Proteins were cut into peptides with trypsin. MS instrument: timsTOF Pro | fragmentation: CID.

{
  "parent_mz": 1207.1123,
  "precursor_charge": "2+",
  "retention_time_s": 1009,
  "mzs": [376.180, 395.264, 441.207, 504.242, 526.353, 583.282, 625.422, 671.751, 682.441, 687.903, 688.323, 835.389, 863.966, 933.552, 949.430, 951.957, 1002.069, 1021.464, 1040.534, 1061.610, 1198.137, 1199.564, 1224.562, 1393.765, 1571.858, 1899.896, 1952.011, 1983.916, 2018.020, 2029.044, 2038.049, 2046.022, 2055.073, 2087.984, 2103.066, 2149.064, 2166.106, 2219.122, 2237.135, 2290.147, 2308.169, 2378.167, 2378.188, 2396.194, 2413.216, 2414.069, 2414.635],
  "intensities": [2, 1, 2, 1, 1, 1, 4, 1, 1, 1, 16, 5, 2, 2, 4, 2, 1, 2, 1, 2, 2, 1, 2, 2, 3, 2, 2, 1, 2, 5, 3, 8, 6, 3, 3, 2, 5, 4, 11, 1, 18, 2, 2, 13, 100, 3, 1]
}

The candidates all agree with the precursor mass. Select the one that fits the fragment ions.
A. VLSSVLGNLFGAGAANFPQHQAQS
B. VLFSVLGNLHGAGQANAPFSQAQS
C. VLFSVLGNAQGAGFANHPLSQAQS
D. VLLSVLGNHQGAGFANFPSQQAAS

D - VLLSVLGNHQGAGFANFPSQQAAS. How many b and y ions match? 1 for A, 4 for B, 2 for C and 16 for D.

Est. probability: 99%
Assignments:
376.180	y4
504.242	y5
688.323	y7
835.389	y8
949.430	y9
1224.562	y12
2087.984	y21
625.422	b6
682.441	b7
933.552	b9
1061.610	b10
1393.765	b14
2038.049	b20
2166.106	b21
2237.135	b22
2308.169	b23
1983.916	y20-NH3
395.264	b4-H2O
2149.064	b21-NH3
2219.122	b22-H2O
2290.147	b23-H2O
2413.216	precursor
441.207	internal-PSQQ
583.282	internal-PSQQAA